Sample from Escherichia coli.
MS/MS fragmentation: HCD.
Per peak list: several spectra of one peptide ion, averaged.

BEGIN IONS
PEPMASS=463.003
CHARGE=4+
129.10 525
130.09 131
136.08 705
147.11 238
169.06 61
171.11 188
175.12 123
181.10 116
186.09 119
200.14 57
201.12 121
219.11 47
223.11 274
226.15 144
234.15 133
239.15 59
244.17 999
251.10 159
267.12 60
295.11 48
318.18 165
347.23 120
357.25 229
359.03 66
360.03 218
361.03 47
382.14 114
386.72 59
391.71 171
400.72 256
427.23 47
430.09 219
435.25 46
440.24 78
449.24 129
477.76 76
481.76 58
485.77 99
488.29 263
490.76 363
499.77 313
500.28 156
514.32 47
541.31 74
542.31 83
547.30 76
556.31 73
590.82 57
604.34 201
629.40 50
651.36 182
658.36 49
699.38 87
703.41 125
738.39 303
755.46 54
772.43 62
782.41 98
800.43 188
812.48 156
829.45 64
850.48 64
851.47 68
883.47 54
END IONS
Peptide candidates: {"VRKGEETPTLSYMLPK": "secure"}
PTMs: none; Chemical formula: C82H137N21O25S; Calculated monoisotopic mass: 1847.9815 Da; Explained intensity: 69%; Bonds covered: 10 of 15
Interpreted peaks:
| m/z | ion |
|---|---|
| 129.10 | y1-H2O |
| 130.09 | y1-NH3 |
| 136.08 | immonium Y |
| 147.11 | y1 |
| 201.12 | int(LS) |
| 223.11 | int(SY-CO) |
| 226.15 | y2-H2O |
| 239.15 | b2-NH3 |
| 244.17 | y2 |
| 251.10 | int(SY) |
| 267.12 | int(YM-CO) |
| 295.11 | int(YM) |
| 357.25 | y3 |
| 382.14 | int(SYM) |
| 391.71 | b7-H2O(2+) |
| 400.72 | b7(2+) |
| 440.24 | b8-H2O(2+) |
| 449.24 | b8(2+) |
| 488.29 | y4 |
| 490.76 | b9-H2O(2+) |
| 499.77 | b9(2+) |
| 500.28 | b9(2+) isotope |
| 547.30 | b10-H2O(2+) |
| 556.31 | b10(2+) |
| 590.82 | b11-H2O(2+) |
| 651.36 | y5 |
| 699.38 | b6 |
| 738.39 | y6 |
| 772.43 | a7 |
| 782.41 | b7-H2O |
| 800.43 | b7 |
| 851.47 | y7 |